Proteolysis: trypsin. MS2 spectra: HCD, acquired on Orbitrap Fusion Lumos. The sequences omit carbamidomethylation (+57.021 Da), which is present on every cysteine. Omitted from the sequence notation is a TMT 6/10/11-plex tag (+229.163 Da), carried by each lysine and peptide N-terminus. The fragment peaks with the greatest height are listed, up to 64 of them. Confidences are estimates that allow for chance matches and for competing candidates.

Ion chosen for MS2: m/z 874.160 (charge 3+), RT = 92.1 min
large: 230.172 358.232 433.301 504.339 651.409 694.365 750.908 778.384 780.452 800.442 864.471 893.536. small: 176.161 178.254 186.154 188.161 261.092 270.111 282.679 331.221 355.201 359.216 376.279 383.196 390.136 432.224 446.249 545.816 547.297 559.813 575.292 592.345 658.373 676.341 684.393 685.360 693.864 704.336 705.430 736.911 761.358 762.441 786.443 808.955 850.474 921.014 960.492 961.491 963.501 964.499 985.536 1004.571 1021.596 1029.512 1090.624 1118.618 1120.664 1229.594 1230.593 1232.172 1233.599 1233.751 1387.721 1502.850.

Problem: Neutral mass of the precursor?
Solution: That works out to 2619.458 Da: (m/z − 1.00728) × 3.

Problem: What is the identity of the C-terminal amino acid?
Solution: Lysine (K)

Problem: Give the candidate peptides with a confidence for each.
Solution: ESEEGKPGDIVQIEFAGK (confidence 99%)

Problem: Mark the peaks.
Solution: 230.17 cleaved tag; 270.11 int(PGD); 331.22 a1; 359.22 b1; 376.28 y1; 383.20 int(PGDI); 433.30 y2; 446.25 b2; 504.34 y3; 547.30 a3; 559.81 b6^2+; 575.29 b3; 651.41 y4; 676.34 a4; 685.36 b9-18^2+; 694.37 b9^2+; 704.34 b4; 750.91 b10^2+; 761.36 b5; 762.44 y5-18; 780.45 y5; 800.44 b11^2+; 864.47 b12^2+; 893.54 y6; 921.01 b13^2+; 985.54 b14^2+; 1004.57 y7-17; 1021.60 y7; 1090.62 a6; 1118.62 b6; 1120.66 y8; 1233.75 y9; 1387.72 b9; 1502.85 y12

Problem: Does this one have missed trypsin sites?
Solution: No, none.

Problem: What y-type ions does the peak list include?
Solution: y1, y2, y3, y4, y5, y6, y7, y8, y9 and y12.